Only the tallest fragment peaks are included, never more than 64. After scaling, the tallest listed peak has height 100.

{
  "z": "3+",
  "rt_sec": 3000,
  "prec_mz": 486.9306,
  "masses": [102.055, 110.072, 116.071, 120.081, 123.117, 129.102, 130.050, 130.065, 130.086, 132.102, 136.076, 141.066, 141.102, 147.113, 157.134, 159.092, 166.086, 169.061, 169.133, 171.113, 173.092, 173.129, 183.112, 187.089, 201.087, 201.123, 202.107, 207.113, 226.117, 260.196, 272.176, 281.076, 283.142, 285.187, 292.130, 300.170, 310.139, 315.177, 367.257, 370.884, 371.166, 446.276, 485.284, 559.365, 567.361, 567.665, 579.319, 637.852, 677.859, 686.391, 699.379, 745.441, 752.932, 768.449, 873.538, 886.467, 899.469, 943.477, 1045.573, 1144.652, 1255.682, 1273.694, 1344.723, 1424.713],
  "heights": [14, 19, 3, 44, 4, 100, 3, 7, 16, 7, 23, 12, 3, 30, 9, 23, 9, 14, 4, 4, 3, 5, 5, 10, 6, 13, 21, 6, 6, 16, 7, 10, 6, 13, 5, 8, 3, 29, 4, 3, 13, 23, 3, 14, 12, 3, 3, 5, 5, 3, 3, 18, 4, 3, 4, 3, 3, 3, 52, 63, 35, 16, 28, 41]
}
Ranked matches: {"NAEVGDKWIWLK": "99%"}
Elemental formula: C69H103N17O18
Calculated mass: 1457.7667 Da
Error: +2.2 ppm
Organism: Mus musculus
Precursor neutral mass: 1457.770 Da
Assigned peaks: y1-H2O (129.102) | y9 (1144.652) | y8 (1045.573) | y10-H2O (1255.682) | y1 (147.113) | y11 (1344.723) | y3 (446.276) | immonium W (159.092) | y5 (745.441) | y2 (260.196) | y1-NH3 (130.086) | y10 (1273.694) | b2-NH3 (169.061) | immonium E (102.055) | y4 (559.365) | y6 (873.538)

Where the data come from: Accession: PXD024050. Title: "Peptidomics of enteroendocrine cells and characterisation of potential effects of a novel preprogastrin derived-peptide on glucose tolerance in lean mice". Origin (species): Mus musculus. Measurement was carried out with no protease digestion. The experiment used Q Exactive as its mass spectrometer.